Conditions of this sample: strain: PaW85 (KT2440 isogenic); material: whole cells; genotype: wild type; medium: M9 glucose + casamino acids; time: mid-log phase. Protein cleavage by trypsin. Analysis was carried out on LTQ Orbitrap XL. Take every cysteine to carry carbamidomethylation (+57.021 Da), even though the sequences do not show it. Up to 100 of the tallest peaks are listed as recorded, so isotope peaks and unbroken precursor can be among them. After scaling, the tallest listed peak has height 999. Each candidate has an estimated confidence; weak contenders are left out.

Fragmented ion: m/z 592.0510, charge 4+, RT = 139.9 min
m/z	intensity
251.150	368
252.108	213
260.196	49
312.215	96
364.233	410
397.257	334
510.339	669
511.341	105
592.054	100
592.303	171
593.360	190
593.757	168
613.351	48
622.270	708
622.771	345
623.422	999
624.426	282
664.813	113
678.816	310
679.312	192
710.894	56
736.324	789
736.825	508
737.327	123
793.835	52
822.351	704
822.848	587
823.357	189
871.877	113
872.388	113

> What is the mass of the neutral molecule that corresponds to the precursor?
The neutral mass is 2364.175 Da, from (m/z − 1.00728) × 4.

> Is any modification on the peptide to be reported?
Yes. Present: deamidation on N13.

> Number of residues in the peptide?
20 residues.

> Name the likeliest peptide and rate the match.
HNEEYERVEGLDN(deam)GVILHLK
Match probability: 0.95

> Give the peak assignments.
251.150 = internal LH | 252.108 = b2 | 260.196 = y2 | 312.215 = y5++ | 364.233 = internal ILH | 397.257 = y3 | 510.339 = y4 | 511.341 = y4 isotope | 593.757 = b9++ | 622.270 = b10++ | 622.771 = b10++ isotope | 623.422 = y5 | 624.426 = y5 isotope | 678.816 = b11++ | 679.312 = b11++ isotope | 736.324 = b12++ | 736.825 = b12++ isotope | 737.327 = b12++ 2nd isotope | 793.835 = b13++ | 822.351 = b14++ | 822.848 = b14++ isotope | 823.357 = b14++ 2nd isotope | 871.877 = b15++

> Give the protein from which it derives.
Soluble pyridine nucleotide transhydrogenase (sthA, Q88KY8), residues 235 to 254.

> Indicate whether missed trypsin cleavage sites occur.
It contains 1, located after R7.